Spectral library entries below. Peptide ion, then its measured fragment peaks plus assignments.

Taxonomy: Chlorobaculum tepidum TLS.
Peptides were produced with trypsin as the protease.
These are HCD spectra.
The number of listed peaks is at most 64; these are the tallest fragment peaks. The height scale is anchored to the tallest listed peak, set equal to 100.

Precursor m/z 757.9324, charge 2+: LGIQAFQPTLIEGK
181.097 31 internal PT-H2O
182.092 11
186.123 20 y2-H2O
199.107 15 internal PT
200.102 27 internal QA
204.134 42 y2
242.149 35 internal IQ
243.133 10 internal IE
268.165 9
276.134 22 internal FQ
284.196 29 b3
294.181 24 internal PTL-H2O
296.160 11
299.171 38 internal GIQ
301.223 17
310.139 9
312.191 45 internal PTL
313.188 16 internal IQA
315.166 44 y3-H2O
333.176 43 y3
347.171 35 internal QAF
353.181 9
370.208 29 internal GIQA
382.139 25
395.229 18 b4-NH3
397.281 12
412.255 13 b4
423.223 19
425.276 20 internal PTLI
438.270 13
446.261 45 y4
453.178 13
457.218 9
458.204 10
483.292 15 b5
517.275 13
536.307 21
554.318 24 internal PTLIE
559.345 22 y5
569.814 21
607.332 26 y11-H2O++
624.838 12
625.331 11
625.378 26
630.360 13 b6
660.392 13 y6
700.403 9
724.447 10
739.435 18 y7-H2O
825.492 21
867.491 24 y8-H2O
868.477 47 y8-NH3
885.502 22 y8
929.527 13
940.523 19
1032.572 75 y9
1041.567 17
1067.591 11
1103.608 87 y10
1120.602 11
1138.620 100
1214.639 25 y11-NH3
1231.667 19 y11
1394.729 15
Chance of being right: 99%

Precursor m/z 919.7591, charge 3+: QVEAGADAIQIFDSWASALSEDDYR
183.112 11 internal LS-H2O
187.086 5
200.139 22 a2
201.087 5 internal EA
201.123 5 internal LS
203.066 6 internal DS
228.134 6 b2
229.118 6 internal VE
233.164 7
242.150 11 internal IQ
244.093 4 internal GAD
274.118 6 internal SW
315.130 14 internal AGAD
321.156 7 y2-NH3
332.125 5 internal FDS-H2O
338.182 100 y2
340.150 12 b3-NH3
350.135 5 internal FDS
357.178 6 b3
376.187 5 internal IFD
410.202 5 b4-H2O
411.188 8 b4-NH3
428.214 22 b4
453.209 16 y3
463.220 4 internal IFDS
468.209 15 b5-NH3
492.241 6
499.252 7
518.205 5
539.248 7 b6-NH3
548.784 6
568.235 13 y4
610.281 6
653.291 10 b7-H2O
654.277 5 b7-NH3
671.301 15 b7
697.279 11 y5
709.352 4
724.326 13 b8-H2O
725.310 11 b8-NH3
742.337 33 b8
784.311 45 y6
837.409 9 b9-H2O
838.396 5 b9-NH3
855.423 13 b9
882.475 6
897.396 43 y7
965.469 15 b10-H2O
968.432 32 y8
983.481 18 b10
1037.455 6 y9-H2O
1055.465 79 y9
1078.553 4 b11-H2O
1096.558 4 b11
1108.488 5 y10-H2O
1126.501 56 y10
1246.006 4
1312.577 16 y11
1399.614 19 y12
1409.679 4
1427.679 6 b14-H2O
1514.638 14 y13
1661.710 12 y14
1784.549 4
Chance of being right: 99%